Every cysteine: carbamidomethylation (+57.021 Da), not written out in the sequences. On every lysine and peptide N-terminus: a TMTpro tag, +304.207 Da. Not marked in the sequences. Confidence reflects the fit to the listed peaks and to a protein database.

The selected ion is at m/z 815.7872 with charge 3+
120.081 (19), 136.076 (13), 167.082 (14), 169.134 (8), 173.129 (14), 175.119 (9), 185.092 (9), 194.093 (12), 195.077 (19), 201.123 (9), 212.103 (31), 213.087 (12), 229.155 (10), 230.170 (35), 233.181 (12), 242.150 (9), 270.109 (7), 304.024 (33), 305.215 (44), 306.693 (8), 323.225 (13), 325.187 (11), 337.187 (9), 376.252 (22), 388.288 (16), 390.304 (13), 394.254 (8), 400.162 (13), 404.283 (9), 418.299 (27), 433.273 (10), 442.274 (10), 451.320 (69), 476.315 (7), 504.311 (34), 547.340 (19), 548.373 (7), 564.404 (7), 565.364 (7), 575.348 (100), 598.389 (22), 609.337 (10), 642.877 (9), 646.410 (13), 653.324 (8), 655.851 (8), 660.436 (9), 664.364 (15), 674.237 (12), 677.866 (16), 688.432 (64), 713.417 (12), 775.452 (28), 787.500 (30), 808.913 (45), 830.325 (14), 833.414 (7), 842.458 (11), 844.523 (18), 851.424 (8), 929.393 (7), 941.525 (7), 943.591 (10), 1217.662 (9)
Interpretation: LEVELGNM(ox)QGLVEDFK - fairly high, 90%
Backbone bonds with an ion: 9 of 15
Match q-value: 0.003
Organism: Rattus norvegicus
Stretches of unproven order: L5-L11
Fragment assignments: immonium F 120.08, whole tag 305.22, a1 390.30, b1 418.30, y1 451.32, b2 547.34, y2 598.39, b3 646.41, y3 713.42, b4 775.45, y4 842.46, y5 941.53

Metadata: Source organism: Rattus norvegicus. Tissue lysed in RIPA buffer with inhibitors; SP3 digestion with trypsin; TMTpro 16-plex labelling; two fractions; nano-LC (UltiMate 3000, NanoMate ESI) on Q Exactive HF, top-15 data-dependent acquisition. Experimental condition: strain: Wistar (RjHan:WI), male; material: liver; fraction: 1. Enzymatic digestion was performed using trypsin. Peptides were fragmented with HCD and the spectra were recorded on Q Exactive HF.